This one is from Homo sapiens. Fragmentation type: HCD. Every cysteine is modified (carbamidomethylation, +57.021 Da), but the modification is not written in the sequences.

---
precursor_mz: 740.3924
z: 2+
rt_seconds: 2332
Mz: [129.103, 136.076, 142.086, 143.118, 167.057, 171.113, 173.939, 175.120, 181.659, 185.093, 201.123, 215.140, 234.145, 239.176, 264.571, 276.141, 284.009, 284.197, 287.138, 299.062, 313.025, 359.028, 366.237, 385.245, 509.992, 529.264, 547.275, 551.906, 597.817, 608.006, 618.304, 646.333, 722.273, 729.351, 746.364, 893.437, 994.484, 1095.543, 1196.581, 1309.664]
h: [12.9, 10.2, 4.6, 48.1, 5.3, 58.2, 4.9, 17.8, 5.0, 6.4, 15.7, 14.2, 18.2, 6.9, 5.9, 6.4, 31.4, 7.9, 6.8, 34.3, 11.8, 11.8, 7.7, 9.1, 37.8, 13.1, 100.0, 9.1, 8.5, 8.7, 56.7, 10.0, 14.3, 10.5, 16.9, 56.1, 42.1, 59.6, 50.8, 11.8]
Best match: AVLTTTFQAPTDSK
Certainty: 0.99
Alternative assignments: none
Precursor mass error: +5.8 ppm
Matched intensity: 61%
Bond coverage: 9 of 13
Organism: Homo sapiens
Order not fixed by the main ion series: A1-V2, P10-D12, S13-K14
Fragment assignments:
  234.145 y2
  547.275 y5
  618.304 y6
  746.364 y7
  893.437 y8
  994.484 y9
  1196.581 y11
  1309.664 y12
  171.113 b2
  284.197 b3
  385.245 b4
  129.103 y1-H2O
  529.264 y5-H2O
  646.333 y12-H2O^2
  143.118 a2
  215.140 internal LT